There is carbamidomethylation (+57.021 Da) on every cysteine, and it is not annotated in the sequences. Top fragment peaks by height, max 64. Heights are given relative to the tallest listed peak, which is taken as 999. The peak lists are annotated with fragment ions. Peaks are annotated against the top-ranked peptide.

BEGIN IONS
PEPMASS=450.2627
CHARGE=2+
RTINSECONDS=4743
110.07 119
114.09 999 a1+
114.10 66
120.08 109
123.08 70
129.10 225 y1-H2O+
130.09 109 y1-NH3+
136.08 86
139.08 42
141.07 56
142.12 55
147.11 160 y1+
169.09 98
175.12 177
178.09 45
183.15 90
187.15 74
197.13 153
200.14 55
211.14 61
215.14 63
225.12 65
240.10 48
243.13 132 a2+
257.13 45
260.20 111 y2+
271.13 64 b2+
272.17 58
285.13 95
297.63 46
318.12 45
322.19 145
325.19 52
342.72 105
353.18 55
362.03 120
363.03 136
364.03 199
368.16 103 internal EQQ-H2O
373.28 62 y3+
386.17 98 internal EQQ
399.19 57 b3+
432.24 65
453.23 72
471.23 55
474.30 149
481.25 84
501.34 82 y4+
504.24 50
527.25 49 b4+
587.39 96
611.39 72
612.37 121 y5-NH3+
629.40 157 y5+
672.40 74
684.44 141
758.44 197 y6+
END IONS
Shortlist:
* (+42.01)-VEQQILK - 85%
Formula: C40H70N10O13
Calculated mass: 898.5124 Da
Precursor error: -1.7 ppm
Cleavages seen: 6 of 6
Taxon: Mus musculus
Observed mass: 898.511 Da
Order not shown by the fragments: none

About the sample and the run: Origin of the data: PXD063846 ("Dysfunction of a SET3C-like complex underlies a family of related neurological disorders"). Sample organism: Mus musculus. Recorded for this sample: strain: Flp-In T-REx 293; material: cells; genotype: TBLR1 knockout; treatment: bait: wild-type TBLR1-mCherry. The digestion used trypsin. Peptide fragmentation: HCD.